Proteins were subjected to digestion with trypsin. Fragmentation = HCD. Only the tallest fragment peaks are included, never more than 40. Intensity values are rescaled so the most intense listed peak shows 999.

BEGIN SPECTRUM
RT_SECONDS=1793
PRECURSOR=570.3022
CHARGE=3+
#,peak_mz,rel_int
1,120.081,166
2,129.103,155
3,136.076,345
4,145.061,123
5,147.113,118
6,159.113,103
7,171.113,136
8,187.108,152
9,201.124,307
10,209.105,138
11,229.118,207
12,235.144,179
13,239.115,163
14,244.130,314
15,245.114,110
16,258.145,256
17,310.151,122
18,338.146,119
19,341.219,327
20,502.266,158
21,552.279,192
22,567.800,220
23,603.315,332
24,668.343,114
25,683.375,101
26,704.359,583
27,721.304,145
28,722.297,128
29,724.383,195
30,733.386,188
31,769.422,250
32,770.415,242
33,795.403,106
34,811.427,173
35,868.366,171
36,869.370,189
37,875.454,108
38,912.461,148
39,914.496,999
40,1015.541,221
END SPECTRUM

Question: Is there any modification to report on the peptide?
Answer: No, nothing to report.

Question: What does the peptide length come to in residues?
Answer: 16 amino acid residues.

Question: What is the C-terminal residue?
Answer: E (glutamate).

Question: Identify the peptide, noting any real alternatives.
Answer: SGVLEAHTPITTTRPE
Conf.: 0.99

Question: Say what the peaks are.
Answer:
914.496 → y8
704.359 → y6
603.315 → y5
244.130 → b3
1015.541 → y9
567.800 → y10-18^2+
724.383 → b14-17^2+
733.386 → y13^2+
811.427 → y15^2+
239.115 → int HT
502.266 → y4
209.105 → int AH
145.061 → b2
310.151 → int AHT
338.146 → int EAH
245.114 → y2
795.403 → b8

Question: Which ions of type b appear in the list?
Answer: b2, b3 and b8.

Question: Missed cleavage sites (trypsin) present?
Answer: No missed sites.